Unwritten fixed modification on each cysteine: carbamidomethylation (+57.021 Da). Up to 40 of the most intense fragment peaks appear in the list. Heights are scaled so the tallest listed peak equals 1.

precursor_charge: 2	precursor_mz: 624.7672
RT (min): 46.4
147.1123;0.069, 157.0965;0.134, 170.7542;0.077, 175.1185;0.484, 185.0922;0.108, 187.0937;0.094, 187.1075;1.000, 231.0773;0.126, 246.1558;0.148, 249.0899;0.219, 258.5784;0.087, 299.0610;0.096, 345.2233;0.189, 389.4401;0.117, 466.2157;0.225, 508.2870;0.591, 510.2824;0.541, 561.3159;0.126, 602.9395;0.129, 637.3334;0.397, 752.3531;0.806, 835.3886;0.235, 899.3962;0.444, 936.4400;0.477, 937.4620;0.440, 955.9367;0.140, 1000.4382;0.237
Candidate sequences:
1) M(+15.99)TTM(+15.99)DEYVAR: 0.99
PTMs: oxidation on M1 and oxidation on M4
Formula: C50H81N13O20S2
Intensity explained: 58%
Bonds covered: 8 of 9
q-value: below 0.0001
Organism: Bdellovibrio bacteriovorus
Ion assignments:
m/z 175.1185: y1+
m/z 185.0922: b2-CH4SO+
m/z 231.0773: b2-H2O+
m/z 246.1558: y2+
m/z 249.0899: b2+
m/z 345.2233: y3+
m/z 508.2870: y4+
m/z 637.3334: y5+
m/z 752.3531: y6+
m/z 835.3886: y7-CH4SO+
m/z 899.3962: y7+
m/z 936.4400: y8-CH4SO+
m/z 1000.4382: y8+

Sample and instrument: Whole cell extracts or sucrose-gradient fractions digested with LysC/trypsin (iST PreOmics kit); nano-LC C18 with DMSO/formic acid gradients; data-dependent positive mode on Q Exactive (HCD) or LTQ Orbitrap Velos (CID); MaxQuant label-free quantification. Conditions of this sample: organism: Bdellovibrio bacteriovorus; material: cells; extract: whole cell extract; method: Q Exactive, HCD, 120 min gradient. Proteins were digested with trypsin. Fragmented by HCD.